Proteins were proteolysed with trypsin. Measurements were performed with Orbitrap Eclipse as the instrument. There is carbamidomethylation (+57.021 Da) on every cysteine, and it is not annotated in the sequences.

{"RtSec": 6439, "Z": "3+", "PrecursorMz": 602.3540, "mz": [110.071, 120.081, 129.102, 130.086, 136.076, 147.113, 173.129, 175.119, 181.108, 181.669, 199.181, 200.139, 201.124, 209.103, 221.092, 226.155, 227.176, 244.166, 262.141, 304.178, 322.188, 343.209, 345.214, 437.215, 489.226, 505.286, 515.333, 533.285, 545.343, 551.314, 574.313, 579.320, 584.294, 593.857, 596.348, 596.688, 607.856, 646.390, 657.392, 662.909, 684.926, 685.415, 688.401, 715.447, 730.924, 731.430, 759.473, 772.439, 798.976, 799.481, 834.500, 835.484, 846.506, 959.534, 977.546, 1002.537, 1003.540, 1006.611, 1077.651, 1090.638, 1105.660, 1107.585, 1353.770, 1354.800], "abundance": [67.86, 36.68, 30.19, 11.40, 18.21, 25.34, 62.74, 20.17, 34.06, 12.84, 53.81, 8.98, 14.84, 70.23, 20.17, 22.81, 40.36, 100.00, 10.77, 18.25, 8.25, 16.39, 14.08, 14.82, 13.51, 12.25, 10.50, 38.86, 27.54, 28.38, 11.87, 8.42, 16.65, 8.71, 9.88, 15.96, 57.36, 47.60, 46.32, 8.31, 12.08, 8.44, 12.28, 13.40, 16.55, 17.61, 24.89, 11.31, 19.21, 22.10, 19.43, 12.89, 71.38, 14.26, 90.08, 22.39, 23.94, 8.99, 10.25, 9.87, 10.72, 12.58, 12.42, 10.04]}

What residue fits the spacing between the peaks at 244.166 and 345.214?
A difference of 101.048 is observed; it matches threonine (T), residue mass 101.048.

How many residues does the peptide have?
Its length is 16 residues.

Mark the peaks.
mz,ion
147.113,y1
244.166,y2
345.214,y3
684.926,y12++
798.976,y14++
834.500,y15++
209.103,b2
322.188,b3
437.215,b4
551.314,b10++
607.856,b11++
657.392,b12++
730.924,b13++
129.102,y1-H2O
130.086,y1-NH3
226.155,y2-H2O
304.178,b3-H2O
772.439,b14-H2O++
181.108,a2
596.348,prec-H2O+++
199.181,int LI-CO
227.176,int LI
110.071,Imm-H
120.081,Imm-F
596.688,prec-H2O+++ isotope
731.430,b13++ isotope
799.481,y14++ isotope

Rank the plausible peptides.
HALDGIQRPLIVFTPK (almost certain)

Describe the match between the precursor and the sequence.
The theoretical m/z is 602.3526, which gives an error of +2.3 ppm.

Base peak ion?
Ion y2 is the peak at m/z 244.166: the last 2 residues (PK), charge 1+.

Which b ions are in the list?
b2, b3, b4, b10, b11, b12 and b13.

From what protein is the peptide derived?
Multifunctional 2-oxoglutarate metabolism enzyme (kgd, P9WIS5), residues 1059 to 1074.